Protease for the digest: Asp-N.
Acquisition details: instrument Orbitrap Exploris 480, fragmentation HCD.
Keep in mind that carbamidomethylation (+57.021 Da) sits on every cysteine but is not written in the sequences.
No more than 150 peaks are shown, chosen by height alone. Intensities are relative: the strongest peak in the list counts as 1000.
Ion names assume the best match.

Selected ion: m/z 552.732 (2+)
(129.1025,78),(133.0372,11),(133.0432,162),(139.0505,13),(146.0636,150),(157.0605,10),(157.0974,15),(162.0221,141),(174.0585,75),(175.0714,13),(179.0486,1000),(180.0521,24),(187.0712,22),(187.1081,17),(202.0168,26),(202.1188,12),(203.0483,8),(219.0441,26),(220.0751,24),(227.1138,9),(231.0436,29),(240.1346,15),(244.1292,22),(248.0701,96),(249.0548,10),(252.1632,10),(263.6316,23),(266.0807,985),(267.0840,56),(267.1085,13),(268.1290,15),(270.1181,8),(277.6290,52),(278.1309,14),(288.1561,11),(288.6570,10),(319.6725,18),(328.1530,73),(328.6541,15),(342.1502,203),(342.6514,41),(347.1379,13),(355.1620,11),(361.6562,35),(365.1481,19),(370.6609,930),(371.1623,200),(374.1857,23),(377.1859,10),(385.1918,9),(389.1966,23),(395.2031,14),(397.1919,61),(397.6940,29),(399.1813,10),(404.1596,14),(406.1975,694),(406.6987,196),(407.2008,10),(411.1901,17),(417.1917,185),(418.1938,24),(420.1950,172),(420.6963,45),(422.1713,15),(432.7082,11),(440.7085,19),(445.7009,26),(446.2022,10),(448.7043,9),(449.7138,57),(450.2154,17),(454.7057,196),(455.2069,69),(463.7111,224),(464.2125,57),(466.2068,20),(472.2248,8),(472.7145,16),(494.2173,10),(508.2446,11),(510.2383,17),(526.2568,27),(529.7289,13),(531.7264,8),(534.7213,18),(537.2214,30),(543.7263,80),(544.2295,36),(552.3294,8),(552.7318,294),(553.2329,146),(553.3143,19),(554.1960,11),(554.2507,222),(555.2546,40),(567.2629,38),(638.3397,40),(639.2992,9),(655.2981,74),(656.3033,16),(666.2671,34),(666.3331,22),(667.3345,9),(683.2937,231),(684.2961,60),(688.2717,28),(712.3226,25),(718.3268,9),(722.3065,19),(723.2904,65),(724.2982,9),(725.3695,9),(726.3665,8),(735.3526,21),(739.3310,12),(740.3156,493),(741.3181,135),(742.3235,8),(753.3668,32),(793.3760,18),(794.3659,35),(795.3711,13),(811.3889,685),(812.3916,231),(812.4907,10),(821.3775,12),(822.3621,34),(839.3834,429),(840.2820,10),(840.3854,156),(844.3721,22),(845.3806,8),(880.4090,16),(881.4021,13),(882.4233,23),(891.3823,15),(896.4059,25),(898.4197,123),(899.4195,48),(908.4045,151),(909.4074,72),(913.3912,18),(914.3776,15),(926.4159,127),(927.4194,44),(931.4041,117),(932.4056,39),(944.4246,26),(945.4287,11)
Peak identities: y1 at 179.0486, y2 at 266.0807, y3 at 365.1481, y4 at 422.1713, y6 at 688.2717, y7 at 844.3721, y8 at 931.4041, y8^2 at 466.2068, b1 at 174.0585, b3 at 417.1917, b4^2 at 277.6290, b5 at 683.2937, b5^2 at 342.1502, b6 at 740.3156, b6^2 at 370.6609, b7 at 839.3834, b7^2 at 420.1950, b8 at 926.4159, b8^2 at 463.7111, y2-H2O at 248.0701, y3-H2O at 347.1379, y4-H2O at 404.1596, y8-H2O at 913.3912, y8-NH3 at 914.3776, b3-H2O at 399.1813, b4-NH3 at 537.2214, b5-NH3 at 666.2671, b6-H2O at 722.3065, b6-NH3 at 723.2904, b6-H2O^2 at 361.6562, b7-H2O at 821.3775, b7-NH3 at 822.3621, b7-H2O^2 at 411.1901, b8-H2O at 908.4045, b8-H2O^2 at 454.7057, a1 at 146.0636, a3 at 389.1966, a5 at 655.2981, a6 at 712.3226, a7 at 811.3889, a8 at 898.4197, parent-H2O^2 at 543.7263, parent^2 at 552.7318, int. GV-CO at 129.1025, int. GV at 157.0974, int. EG at 187.0712, int. VS at 187.1081, int. GVS at 244.1292, int. HE at 267.1085, int. SRHE at 510.2383, imm. C(cam) at 133.0432, y1 iso1 at 180.0521, y2 iso1 at 267.0840, b4^2 iso1 at 278.1309, b5^2 iso1 at 342.6514, b6^2 iso1 at 371.1623, b3 iso1 at 418.1938, b7^2 iso1 at 420.6963, b8-H2O^2 iso1 at 455.2069, b8^2 iso1 at 464.2125, parent-H2O^2 iso1 at 544.2295, parent^2 iso1 at 553.2329, a5 iso1 at 656.3033, b5 iso1 at 684.2961, b6-NH3 iso1 at 724.2982, b6 iso1 at 741.3181, b6 iso2 at 742.3235, a7 iso1 at 812.3916, b7 iso1 at 840.3854, y7 iso1 at 845.3806, a8 iso1 at 899.4195, b8-H2O iso1 at 909.4074, b8 iso1 at 927.4194, y8 iso1 at 932.4056
Best candidate: (ac)-MSRHEGVSC, 0.99
Explained intensity: 79%
Precursor neutral mass: 1103.449 Da
Residues whose order the peaks leave open: none